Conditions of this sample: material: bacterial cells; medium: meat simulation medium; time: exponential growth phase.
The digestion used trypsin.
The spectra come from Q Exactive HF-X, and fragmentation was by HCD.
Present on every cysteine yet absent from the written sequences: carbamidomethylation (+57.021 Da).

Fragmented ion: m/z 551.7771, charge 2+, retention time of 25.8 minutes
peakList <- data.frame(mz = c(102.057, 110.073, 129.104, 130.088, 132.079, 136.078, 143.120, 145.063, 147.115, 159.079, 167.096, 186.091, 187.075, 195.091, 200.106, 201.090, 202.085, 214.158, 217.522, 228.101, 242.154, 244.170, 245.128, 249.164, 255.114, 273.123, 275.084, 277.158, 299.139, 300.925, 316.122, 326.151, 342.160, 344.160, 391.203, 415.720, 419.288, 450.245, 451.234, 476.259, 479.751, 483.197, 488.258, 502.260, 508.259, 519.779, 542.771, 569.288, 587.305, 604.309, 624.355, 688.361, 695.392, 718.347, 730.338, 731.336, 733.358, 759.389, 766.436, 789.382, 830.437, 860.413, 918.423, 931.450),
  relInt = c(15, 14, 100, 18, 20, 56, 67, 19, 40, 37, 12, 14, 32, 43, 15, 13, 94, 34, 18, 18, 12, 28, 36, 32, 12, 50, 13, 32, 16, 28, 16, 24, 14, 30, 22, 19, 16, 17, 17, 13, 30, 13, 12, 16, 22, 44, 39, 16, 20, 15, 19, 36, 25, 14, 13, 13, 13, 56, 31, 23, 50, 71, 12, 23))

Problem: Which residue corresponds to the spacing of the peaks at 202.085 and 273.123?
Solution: Gap 71.038: alanine (A), residue mass 71.037.

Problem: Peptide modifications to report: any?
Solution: Yes, list oxidation on M9.

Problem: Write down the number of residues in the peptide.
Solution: 12 residues long.

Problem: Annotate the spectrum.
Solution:
| m/z | ion |
|---|---|
| 110.073 | immonium H |
| 129.104 | y1-18 |
| 130.088 | y1-17 |
| 145.063 | b2 |
| 147.115 | y1 |
| 186.091 | internal GGA |
| 200.106 | internal GAA |
| 202.085 | b3 |
| 245.128 | a4 |
| 255.114 | b4-18 |
| 273.123 | b4 |
| 326.151 | b5-18 |
| 344.160 | b5 |
| 415.720 | y8(2+) |
| 450.245 | y4 |
| 451.234 | y9(2+) |
| 476.259 | y11-64(2+) |
| 479.751 | y10(2+) |
| 508.259 | y11(2+) |
| 519.779 | parent-64(2+) |
| 542.771 | parent-18(2+) |
| 587.305 | y5 |
| 624.355 | y6-64 |
| 688.361 | y6 |
| 695.392 | y7-64 |
| 759.389 | y7 |
| 766.436 | y8-64 |
| 830.437 | y8 |

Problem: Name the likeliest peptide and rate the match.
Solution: SGGAAATHM[+15.9949]GVK (confident, 99%)